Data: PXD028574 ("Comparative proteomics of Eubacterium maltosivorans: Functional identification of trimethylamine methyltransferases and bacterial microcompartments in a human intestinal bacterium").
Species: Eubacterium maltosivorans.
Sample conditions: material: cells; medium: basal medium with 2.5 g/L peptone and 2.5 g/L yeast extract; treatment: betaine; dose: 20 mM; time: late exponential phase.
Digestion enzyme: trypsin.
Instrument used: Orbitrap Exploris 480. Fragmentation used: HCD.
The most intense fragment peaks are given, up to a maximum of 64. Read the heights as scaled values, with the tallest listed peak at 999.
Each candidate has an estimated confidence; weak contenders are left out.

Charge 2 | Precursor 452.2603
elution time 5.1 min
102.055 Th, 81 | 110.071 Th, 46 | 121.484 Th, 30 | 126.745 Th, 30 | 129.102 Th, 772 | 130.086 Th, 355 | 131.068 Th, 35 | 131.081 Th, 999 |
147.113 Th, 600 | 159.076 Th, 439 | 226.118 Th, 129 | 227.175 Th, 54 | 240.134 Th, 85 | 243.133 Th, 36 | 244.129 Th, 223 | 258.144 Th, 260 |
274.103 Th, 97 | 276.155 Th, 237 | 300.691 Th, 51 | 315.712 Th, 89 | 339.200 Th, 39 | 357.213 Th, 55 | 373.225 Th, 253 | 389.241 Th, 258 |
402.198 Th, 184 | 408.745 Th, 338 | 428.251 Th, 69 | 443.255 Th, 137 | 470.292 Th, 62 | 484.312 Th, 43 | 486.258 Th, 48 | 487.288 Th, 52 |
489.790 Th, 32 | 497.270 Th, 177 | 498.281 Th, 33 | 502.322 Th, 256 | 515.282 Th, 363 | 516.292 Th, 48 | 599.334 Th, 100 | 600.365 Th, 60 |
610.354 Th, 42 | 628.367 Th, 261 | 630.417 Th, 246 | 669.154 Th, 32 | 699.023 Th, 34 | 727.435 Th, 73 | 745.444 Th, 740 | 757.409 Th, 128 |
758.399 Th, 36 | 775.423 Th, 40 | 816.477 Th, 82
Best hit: SADKIIEK, probability 0.99
Formula: C39H70N10O14 | Theoretical neutral mass: 902.5073 Da | Mass error: -1.4 ppm | Explained intensity: 89% | Cleavages seen: 7 of 7 | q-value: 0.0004 | From protein: V-type ATP synthase subunit E (CPZ25_003365, A0A4P9C4W3) | Taxon: Eubacterium maltosivorans
Ions assigned:
131.081	a_2
129.102	y_1-H2O
745.444	y_6
147.113	y_1
159.076	b_2
515.282	b_5
130.086	y_1-NH3
408.745	y_7^2
628.367	b_6
258.144	b_5^2
389.241	y_3
502.322	y_4
373.225	y_6^2
630.417	y_5
276.155	y_2
244.129	int(DK)
402.198	b_4
497.270	b_5-H2O
443.255	precursor-H2O^2
757.409	b_7
274.103	b_3
315.712	y_5^2
816.477	y_7
102.055	immonium E
727.435	y_6-H2O
428.251	int(ADKI)
357.213	int(DKI)
227.175	int(II)
487.288	a_5
484.312	y_4-H2O
610.354	b_6-H2O
243.133	int(IE)